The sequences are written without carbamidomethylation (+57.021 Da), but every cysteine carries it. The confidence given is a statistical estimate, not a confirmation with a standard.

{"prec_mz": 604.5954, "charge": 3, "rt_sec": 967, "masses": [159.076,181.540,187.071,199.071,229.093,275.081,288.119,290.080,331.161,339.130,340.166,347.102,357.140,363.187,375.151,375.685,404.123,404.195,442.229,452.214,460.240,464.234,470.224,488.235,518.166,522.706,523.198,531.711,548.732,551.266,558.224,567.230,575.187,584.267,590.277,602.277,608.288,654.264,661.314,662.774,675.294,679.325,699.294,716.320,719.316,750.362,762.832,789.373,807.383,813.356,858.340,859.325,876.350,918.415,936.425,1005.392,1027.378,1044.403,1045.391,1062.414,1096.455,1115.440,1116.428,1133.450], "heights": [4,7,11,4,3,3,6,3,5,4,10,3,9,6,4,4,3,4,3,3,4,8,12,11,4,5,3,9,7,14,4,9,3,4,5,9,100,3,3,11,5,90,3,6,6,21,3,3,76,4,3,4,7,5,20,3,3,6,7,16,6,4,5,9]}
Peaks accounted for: 363.19 [y3 +SEK], 464.23 [y4 +T], 551.27 [y5 +S], 608.29 [y6 +G], 679.33 [y7 +A], 340.17 [y7^2+], 750.36 [y8 +A], 375.69 [y8^2+], 807.38 [y9 +G], 404.20 [y9^2+], 936.43 [y10 +E], 1096.46 [y11 +C], 548.73 [y11^2+], 662.77 [y13^2+ +NN], 719.32 [y14^2+ +L], 762.83 [y15^2+ +S], 813.36 [y16^2+ +T], 187.07 [b2 +AD], 288.12 [b3 +T], 375.15 [b4 +S], 488.24 [b5 +L], 602.28 [b6 +N], 716.32 [b7 +N], 876.35 [b8 +C], 1005.39 [b9 +E], 1062.41 [b10 +G], 1133.45 [b11 +A], 590.28 [y6-H2O], 661.31 [y7-H2O], 331.16 [y7-H2O^2+], 789.37 [y9-H2O], 918.42 [y10-H2O], 654.26 [y13-NH3^2+], 357.14 [b4-H2O], 470.22 [b5-H2O], 584.27 [b6-H2O], 699.29 [b7-NH3], 858.34 [b8-H2O], 859.33 [b8-NH3], 1044.40 [b10-H2O], 1045.39 [b10-NH3], 1115.44 [b11-H2O], 1116.43 [b11-NH3], 159.08 [a2], 460.24 [a5], 229.09 [internal NN], 275.08 [internal NC], 290.08 [internal CE], 347.10 [internal CEG], 404.12 [internal NCE], 518.17 [internal NNCE]
What it could be:
- ADTSLNNCEGAAGSTSEK	99%
PTMs: only the fixed ones; Error: +0.2 ppm; From protein: AN1-type zinc finger protein 5 (ZFAND5, O76080); Location: 69-86; Neutral mass: 1810.764 Da

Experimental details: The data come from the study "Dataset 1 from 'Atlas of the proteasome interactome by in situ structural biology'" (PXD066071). Taxon: Homo sapiens. Experimental condition: treatment: in situ SDA crosslinking with UV; fraction: SEC fraction 10. The digest was prepared with trypsin. The instrument in this experiment was Orbitrap Eclipse.